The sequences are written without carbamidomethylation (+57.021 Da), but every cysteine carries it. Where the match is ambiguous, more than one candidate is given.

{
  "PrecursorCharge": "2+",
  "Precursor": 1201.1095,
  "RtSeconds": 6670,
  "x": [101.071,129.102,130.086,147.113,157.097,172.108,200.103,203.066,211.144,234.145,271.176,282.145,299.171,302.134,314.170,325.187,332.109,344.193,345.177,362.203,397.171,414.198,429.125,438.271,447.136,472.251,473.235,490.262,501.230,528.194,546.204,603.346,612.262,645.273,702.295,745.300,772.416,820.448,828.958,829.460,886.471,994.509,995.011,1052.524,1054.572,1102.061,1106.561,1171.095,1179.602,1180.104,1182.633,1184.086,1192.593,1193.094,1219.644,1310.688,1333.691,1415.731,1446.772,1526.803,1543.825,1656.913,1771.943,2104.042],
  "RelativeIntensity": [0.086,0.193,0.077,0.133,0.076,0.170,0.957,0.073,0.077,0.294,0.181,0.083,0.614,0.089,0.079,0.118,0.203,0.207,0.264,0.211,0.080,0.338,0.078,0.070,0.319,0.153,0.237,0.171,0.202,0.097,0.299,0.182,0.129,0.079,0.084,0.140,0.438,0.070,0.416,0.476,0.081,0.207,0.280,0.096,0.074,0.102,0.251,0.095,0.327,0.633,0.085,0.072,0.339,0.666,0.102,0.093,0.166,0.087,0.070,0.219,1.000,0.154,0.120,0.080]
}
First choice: (carb)-GVVDSEDLPLNISREMLQQSK, probability 99%
Modifications: carbamylation on the N-terminus
Elemental formula: C100H169N29O37S
Calculated monoisotopic mass: 2400.1955 Da
Matched intensity: 81%
Cleavages seen: 16 of 20
Precursor neutral mass: 2400.204 Da
Stretches of unproven order: G1-V2, S13-M16
Assigned peaks: y1 (147.113), y2 (234.145), y3 (362.203), y4 (490.262), y5 (603.346), y9 (1106.561), y10 (1219.644), y11 (1333.691), y12 (1446.772), y13 (1543.825), y13^2+ (772.416), y14 (1656.913), y14^2+ (828.958), y15 (1771.943), y15^2+ (886.471), y17^2+ (994.509), b2 (200.103), b3 (299.171), b4 (414.198), b5 (501.230), b7 (745.300), y1-H2O (129.102), y1-NH3 (130.086), y3-H2O (344.193), y3-NH3 (345.177), y4-H2O (472.251), y4-NH3 (473.235), y13-NH3 (1526.803), y14-NH3^2+ (820.448), b6-H2O (612.262), a2 (172.108), a3 (271.176), p-NH3^2+ (1192.593), int DS (203.066), int LP (211.144), int VDS (302.134), int VVD (314.170), int PLN (325.187), int DSE (332.109), int LPLN (438.271), int DSED (447.136), imm Q (101.071), y14^2+ 13C (829.460), y17^2+ 13C (995.011), p-NH3^2+ 13C (1193.094)

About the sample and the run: Material from Homo sapiens was analysed. Digestion was done with trypsin. For these spectra the fragmentation method was HCD.